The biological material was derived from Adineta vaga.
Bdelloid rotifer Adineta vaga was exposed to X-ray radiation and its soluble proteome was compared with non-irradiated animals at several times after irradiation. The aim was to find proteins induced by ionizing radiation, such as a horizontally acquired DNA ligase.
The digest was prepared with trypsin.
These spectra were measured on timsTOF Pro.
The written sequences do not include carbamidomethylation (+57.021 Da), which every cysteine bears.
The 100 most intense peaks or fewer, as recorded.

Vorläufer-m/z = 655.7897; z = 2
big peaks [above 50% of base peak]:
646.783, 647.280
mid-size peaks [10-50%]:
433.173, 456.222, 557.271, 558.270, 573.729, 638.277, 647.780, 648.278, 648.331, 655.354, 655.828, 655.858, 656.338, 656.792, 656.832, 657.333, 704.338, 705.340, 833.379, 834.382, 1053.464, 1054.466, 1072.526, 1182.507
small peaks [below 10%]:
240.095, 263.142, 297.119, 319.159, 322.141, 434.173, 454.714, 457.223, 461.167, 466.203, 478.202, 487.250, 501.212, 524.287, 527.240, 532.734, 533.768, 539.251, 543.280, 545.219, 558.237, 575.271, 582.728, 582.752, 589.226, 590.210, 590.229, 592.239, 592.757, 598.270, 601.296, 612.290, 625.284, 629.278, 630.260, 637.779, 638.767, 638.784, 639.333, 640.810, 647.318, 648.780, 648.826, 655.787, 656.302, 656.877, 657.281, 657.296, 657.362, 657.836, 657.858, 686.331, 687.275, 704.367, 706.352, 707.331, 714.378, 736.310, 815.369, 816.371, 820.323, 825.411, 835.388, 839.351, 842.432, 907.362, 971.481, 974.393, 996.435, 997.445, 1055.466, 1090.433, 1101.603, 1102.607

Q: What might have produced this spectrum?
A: QEGYEFTHDGK - very high

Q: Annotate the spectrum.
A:
m/z 319.16: y3
m/z 456.22: y4
m/z 557.27: y5
m/z 704.34: y6
m/z 833.38: y7
m/z 996.44: y8
m/z 1053.46: y9
m/z 527.24: y9 2+
m/z 1182.51: y10
m/z 478.20: b4
m/z 582.73: b10 2+
m/z 539.25: y5-H2O
m/z 686.33: y6-H2O
m/z 815.37: y7-H2O
m/z 582.75: y10-H2O 2+
m/z 240.10: b2-H2O
m/z 297.12: b3-H2O
m/z 461.17: b4-NH3
m/z 589.23: b5-H2O
m/z 590.21: b5-NH3
m/z 974.39: b8-H2O
m/z 1090.43: b9-NH3
m/z 545.22: b9-H2O 2+
m/z 573.73: b10-H2O 2+
m/z 646.78: p-H2O 2+
m/z 647.28: p-NH3 2+
m/z 655.79: p 2+
m/z 501.21: int(FTHD)
m/z 457.22: y4 isotope
m/z 558.27: y5 isotope
m/z 590.23: b5-H2O isotope
m/z 647.78: p-NH3 2+ isotope
m/z 648.28: p-NH3 2+ 2nd isotope
m/z 648.78: p-NH3 2+ 3rd isotope
m/z 705.34: y6 isotope
m/z 816.37: y7-H2O isotope
m/z 834.38: y7 isotope
m/z 835.39: y7 2nd isotope
m/z 1054.47: y9 isotope
m/z 1055.47: y9 2nd isotope

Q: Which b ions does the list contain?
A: b4 and b10.

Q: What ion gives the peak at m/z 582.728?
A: That's b10 2+ at m/z 582.728, in other words the first 10 residues (QEGYEFTHDG), charge 2+.

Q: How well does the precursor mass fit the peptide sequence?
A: The calculated m/z is 655.7860, so the error is +5.6 ppm.

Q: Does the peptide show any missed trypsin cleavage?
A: None present.